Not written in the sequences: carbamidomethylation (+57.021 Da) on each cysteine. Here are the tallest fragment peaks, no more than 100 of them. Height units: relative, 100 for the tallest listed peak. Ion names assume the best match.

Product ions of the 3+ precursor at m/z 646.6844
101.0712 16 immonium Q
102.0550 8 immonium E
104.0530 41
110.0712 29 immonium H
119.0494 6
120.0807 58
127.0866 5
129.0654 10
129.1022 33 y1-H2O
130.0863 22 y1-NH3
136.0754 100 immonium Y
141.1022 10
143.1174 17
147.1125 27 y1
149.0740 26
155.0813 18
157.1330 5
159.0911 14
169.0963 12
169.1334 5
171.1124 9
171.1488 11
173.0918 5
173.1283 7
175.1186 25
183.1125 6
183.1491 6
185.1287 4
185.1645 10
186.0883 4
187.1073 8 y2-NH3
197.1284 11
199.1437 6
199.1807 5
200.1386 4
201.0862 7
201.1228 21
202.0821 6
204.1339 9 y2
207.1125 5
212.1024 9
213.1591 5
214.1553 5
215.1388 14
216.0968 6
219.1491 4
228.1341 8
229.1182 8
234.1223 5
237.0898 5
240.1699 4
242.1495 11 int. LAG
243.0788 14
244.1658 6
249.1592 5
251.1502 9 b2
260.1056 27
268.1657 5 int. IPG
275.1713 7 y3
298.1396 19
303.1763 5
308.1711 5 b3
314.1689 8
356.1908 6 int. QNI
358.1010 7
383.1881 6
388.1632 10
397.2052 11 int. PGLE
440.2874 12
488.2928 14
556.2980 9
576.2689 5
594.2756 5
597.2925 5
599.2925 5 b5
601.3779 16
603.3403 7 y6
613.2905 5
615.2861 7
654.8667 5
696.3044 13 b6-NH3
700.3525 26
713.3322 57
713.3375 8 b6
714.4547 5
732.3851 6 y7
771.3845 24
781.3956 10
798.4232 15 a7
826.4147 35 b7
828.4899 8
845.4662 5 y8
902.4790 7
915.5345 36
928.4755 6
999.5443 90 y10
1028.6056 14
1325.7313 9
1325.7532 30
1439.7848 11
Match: LHGYQNIIPGLESQLAGK
Est. probability: 99%
PTMs: none; Error: -2.9 ppm; Share of listed intensity explained: 36%; Cleavages seen: 12 of 17; Observed mass: 1937.031 Da; Peptide ends: one end was not made by the enzyme

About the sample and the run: Digestion enzyme: trypsin. Analysis was carried out on Q Exactive. Fragment peaks have been charge-reduced to 1+ wherever their charge could be determined.